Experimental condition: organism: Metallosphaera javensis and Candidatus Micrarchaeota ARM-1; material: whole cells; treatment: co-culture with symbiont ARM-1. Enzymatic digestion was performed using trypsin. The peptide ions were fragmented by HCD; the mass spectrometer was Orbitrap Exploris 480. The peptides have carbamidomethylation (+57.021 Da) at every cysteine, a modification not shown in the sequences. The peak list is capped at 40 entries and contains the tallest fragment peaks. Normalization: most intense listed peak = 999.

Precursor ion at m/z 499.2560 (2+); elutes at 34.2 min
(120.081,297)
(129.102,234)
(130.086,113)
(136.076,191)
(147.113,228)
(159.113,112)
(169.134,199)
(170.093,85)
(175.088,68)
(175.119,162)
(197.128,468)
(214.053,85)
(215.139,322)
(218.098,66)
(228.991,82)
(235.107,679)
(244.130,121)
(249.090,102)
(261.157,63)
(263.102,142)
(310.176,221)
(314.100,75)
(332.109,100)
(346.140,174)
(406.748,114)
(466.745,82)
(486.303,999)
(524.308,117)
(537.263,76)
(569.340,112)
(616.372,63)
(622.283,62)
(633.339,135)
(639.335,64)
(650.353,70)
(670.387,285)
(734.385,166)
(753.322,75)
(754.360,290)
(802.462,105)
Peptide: M(ox)SILFENK
How sure: probable, 90%
Modified residues: oxidation on M1; Precursor error: +2.4 ppm; Bond coverage: 4 of 7; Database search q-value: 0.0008; Order not shown by the fragments: M1-I3, F5-E6
Fragment ions: 120.08 [imm. F], 129.10 [y1-H2O], 147.11 [y1], 244.13 [y2-NH3], 130.09 [y1-NH3], 537.26 [y4], 650.35 [y5], 261.16 [y2]